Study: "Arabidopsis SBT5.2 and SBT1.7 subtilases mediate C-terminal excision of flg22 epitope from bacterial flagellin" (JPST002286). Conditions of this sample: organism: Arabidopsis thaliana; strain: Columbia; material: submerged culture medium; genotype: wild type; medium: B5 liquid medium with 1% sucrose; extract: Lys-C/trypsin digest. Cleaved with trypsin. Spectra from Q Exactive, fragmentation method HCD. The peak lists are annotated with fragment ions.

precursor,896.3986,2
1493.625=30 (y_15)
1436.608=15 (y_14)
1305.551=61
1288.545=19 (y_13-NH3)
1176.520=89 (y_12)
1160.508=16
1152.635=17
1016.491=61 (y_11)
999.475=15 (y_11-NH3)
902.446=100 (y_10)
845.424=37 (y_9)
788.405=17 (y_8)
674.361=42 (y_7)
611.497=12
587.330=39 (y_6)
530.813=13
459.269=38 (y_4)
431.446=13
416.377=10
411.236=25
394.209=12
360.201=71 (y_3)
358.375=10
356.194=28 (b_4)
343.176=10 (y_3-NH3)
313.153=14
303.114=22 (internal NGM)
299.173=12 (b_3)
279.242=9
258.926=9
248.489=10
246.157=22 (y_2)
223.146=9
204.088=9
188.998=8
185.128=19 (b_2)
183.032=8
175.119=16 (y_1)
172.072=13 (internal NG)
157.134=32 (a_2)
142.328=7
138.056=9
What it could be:
* AINGMEC[Carbamidomethyl]NGGNSGAVNAR (99%)
PTMs: carbamidomethylation on C7; Chemical formula: C68H114N26O27S2; Precursor mass error: +2.1 ppm; Bonds covered: 14 of 17; Neutral mass: 1790.783 Da